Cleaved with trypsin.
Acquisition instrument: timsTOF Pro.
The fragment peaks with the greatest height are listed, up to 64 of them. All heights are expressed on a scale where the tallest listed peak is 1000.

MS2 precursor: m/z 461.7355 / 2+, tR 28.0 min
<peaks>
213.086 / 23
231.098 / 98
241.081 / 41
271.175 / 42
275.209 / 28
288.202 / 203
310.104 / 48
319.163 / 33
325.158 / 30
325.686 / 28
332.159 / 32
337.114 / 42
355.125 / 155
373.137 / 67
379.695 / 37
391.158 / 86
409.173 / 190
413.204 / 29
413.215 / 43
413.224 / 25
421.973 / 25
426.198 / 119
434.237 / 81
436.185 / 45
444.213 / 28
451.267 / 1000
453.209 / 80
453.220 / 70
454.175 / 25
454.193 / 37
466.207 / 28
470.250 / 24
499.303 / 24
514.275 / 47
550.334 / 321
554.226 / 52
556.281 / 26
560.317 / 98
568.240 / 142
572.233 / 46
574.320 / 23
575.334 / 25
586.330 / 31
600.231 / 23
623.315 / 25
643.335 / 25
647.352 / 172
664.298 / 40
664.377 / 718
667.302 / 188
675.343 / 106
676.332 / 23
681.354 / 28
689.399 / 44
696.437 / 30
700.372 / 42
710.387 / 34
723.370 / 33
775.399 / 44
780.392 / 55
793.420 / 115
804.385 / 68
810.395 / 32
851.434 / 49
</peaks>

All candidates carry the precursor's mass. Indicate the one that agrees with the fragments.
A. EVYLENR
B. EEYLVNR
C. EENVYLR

The answer is C, EENVYLR. b and y ions matched: 1 for A, 2 for B and 6 for C.

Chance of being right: 99%
Identified fragments: 451.27 y3 | 664.38 y5 | 550.33 y4 | 288.20 y2 | 647.35 y5-NH3 | 355.13 b3-H2O | 793.42 y6 | 231.10 a2 | 434.24 y3-NH3 | 453.22 parent-NH3^2 | 373.14 b3 | 271.18 y2-NH3 | 241.08 b2-H2O | 454.19 b4-H2O